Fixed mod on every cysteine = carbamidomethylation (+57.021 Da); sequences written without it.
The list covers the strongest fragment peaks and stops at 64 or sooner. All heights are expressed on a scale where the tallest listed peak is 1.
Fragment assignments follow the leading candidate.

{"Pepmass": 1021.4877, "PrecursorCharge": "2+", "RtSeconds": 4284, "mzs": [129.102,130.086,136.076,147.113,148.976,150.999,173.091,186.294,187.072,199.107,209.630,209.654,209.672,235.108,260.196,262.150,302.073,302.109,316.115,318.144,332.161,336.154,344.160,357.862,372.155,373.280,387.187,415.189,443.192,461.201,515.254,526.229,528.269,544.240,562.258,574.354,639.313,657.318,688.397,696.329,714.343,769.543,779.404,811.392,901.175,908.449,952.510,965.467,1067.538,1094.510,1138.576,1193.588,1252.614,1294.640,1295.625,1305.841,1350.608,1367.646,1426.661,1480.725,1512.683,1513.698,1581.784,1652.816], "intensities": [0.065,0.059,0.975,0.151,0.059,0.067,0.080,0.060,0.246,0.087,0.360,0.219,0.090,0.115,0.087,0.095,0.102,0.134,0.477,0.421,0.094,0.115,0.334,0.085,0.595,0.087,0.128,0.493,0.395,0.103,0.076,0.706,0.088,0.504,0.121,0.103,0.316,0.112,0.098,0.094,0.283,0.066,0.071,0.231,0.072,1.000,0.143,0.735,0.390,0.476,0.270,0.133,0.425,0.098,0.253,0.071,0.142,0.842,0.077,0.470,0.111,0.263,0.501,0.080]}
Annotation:
mz,ion
147.113,y1
260.196,y2
373.280,y3
574.354,y5
688.397,y6
952.510,y8
1067.538,y9
1138.576,y10
1252.614,y11
1367.646,y12
1480.725,y13
1581.784,y14
1652.816,y15
908.449,y16++
461.201,b4
562.258,b5
129.102,y1-H2O
130.086,y1-NH3
1350.608,y12-NH3
372.155,b3-H2O
443.192,b4-H2O
544.240,b5-H2O
657.318,b6-H2O
199.107,a2
173.091,int. AT
235.108,int. YA
318.144,int. YAT-H2O
332.161,int. PYA
336.154,int. YAT
136.076,imm. Y
Putative IDs:
- EPYATIDNADTYNSNLIK	0.99
Share of listed intensity explained: 55%; Cleavages seen: 14 of 17; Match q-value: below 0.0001; Precursor neutral mass: 2040.961 Da; Order taken from the database: E1-P2, T11-Y12, S14-N15
Likely also present: GEEVISMTVEGPPPPEESR (2+, m/z 1020.48): b2 187.072, y2 262.150, b3 316.115, b5 528.269, y6 714.343, y7 811.392, y9 965.467, y10 1094.510

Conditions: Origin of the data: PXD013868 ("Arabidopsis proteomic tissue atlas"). The sample is from Arabidopsis thaliana. Recorded for this sample: strain: Columbia-0; genotype: wild type. Protein digestion was performed with trypsin. MS/MS on Q Exactive HF, fragmentation by HCD.